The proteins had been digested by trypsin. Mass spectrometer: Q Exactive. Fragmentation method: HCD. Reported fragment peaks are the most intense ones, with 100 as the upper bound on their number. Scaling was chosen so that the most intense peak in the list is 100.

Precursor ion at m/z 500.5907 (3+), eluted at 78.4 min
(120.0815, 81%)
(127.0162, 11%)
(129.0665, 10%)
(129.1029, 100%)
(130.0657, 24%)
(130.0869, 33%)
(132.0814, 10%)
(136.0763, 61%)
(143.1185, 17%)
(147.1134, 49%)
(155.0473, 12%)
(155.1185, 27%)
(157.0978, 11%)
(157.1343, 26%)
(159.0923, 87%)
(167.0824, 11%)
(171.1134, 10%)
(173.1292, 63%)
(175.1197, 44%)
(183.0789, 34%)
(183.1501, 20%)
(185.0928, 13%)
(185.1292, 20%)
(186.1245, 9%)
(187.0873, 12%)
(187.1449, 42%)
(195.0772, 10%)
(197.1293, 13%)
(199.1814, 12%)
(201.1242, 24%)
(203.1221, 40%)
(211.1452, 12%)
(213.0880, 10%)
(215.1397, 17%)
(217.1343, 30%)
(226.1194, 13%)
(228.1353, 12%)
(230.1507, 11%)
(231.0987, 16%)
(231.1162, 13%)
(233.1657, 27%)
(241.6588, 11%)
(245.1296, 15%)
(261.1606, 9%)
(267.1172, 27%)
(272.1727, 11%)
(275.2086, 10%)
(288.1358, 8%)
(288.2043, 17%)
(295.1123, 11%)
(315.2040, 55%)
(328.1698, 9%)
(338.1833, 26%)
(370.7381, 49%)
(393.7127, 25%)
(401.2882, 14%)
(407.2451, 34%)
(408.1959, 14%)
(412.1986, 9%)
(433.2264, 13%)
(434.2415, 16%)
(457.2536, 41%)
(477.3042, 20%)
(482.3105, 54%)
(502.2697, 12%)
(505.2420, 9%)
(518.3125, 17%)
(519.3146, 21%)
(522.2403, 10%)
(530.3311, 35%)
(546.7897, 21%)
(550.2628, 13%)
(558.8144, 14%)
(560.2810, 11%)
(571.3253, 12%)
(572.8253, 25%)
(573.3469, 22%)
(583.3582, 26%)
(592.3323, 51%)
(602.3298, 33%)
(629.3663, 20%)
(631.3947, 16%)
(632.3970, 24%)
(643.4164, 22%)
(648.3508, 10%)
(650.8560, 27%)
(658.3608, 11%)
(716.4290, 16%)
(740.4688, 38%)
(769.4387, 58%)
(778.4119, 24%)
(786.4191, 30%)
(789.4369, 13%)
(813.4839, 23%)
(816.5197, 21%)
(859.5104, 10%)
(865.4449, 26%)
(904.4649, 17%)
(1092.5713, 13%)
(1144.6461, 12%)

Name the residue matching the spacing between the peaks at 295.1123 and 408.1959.
The two peaks differ by 113.0836; this matches leucine or isoleucine (L/I), residue mass 113.0841.

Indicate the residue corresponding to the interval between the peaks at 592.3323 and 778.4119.
It works out to 186.0796, which fits tryptophan (W) (residue mass 186.0793).

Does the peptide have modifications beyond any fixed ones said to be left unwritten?
Yes, the peptide bears oxidation on M1.

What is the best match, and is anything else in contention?
M(ox)FIGGLSWDTTKK (99%)

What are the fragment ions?
y1 +K 147.1134
y2 +K 275.2086
y4 +TT 477.3042
y5 +D 592.3323
y6 +W 778.4119
y7 +S 865.4449
y7++ 433.2264
y10 +GGL 1092.5713
y10++ 546.7897
b2 +M(ox)F 295.1123
b3 +I 408.1959
b5 +GG 522.2403
y1-H2O 129.1029
y1-NH3 130.0869
y4-H2O++ 230.1507
b6-CH4SO 571.3253
b7-CH4SO 658.3608
a2 267.1172
int(IGG) 228.1353
immonium F 120.0815
immonium W 159.0923

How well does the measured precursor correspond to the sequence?
Referenced to the computed m/z of 500.5903, the error is +0.8 ppm.

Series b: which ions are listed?
b2, b3 and b5.

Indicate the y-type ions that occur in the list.
y1, y2, y4, y5, y6, y7 and y10.

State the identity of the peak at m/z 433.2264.
The peak at m/z 433.2264 comes from y7++, that is, the last 7 residues (SWDTTKK), charge 2+.